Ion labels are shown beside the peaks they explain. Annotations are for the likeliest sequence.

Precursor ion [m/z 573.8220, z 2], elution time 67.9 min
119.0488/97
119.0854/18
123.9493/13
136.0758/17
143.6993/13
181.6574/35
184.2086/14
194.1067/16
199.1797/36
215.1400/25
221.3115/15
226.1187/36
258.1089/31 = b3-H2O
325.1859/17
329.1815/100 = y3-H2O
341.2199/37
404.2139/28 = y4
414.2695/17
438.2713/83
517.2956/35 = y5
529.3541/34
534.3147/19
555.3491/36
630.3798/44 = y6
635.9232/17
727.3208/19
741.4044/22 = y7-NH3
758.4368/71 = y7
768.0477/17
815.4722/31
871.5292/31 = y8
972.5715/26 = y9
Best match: SSTLQILGAEK, probability 99%
Modifications: none
Molecular formula: C49H87N13O18
Theoretical neutral mass: 1145.6292 Da
Precursor error: +0.2 ppm
Cleavages seen: 6 of 10
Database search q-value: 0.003
Observed mass: 1145.629 Da
Cleavage: one end was not made by the enzyme
Residues whose order the peaks leave open: G8-K11

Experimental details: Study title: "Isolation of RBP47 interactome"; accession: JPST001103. The origin of the sample is Arabidopsis thaliana. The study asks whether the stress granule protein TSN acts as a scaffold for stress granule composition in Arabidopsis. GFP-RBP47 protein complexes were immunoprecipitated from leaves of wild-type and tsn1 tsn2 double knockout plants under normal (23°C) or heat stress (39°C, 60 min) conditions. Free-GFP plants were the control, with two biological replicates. Recorded for this sample: material: leaf; extract: anti-GFP immunoprecipitate, on-bead tryptic digest. Proteins were cut into peptides with trypsin. MS/MS acquired on LTQ Orbitrap.